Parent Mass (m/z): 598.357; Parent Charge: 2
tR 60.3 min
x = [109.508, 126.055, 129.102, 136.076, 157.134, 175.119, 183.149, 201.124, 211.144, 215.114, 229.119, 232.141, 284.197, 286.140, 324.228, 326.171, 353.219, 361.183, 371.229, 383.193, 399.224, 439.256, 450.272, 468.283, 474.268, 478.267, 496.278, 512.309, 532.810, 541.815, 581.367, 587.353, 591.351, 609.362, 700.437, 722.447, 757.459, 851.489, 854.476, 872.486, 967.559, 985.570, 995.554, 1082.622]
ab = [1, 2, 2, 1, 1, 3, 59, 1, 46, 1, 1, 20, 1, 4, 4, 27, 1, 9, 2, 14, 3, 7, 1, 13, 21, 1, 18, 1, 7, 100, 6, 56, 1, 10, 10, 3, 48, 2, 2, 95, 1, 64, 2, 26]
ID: IPLDGIILEGR
Estimated probability: 50%
Competing matches: IPLDGIIIEGR (50%)
These differ only by I and L, which have the same mass.
Fragment annotation (best match):
175.119  y1
232.141  y2
361.183  y3
474.268  y4
587.353  y5
700.437  y6
757.459  y7
872.486  y8
985.570  y9
1082.622  y10
541.815  y10++
211.144  b2
324.228  b3
439.256  b4
496.278  b5
609.362  b6
722.447  b7
215.114  y2-NH3
854.476  y8-H2O
967.559  y9-H2O
532.810  y10-H2O++
478.267  b5-H2O
591.351  b6-H2O
183.149  a2
468.283  a5
581.367  a6
201.124  int(LD-CO)
229.119  int(LD)
284.197  int(GII)
286.140  int(LDG)
326.171  int(PLD)
383.193  int(PLDG)
399.224  int(LDGI)

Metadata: Species listed for the study: Sulfurospirillum multivorans and Sulfurospirillum cavolei NBRC 109482. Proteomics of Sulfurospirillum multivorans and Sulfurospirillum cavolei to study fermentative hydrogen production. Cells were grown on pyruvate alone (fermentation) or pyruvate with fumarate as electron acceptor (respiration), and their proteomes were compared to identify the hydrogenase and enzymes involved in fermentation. Protease: trypsin. Fragment spectra were generated by HCD and measured on Orbitrap Fusion.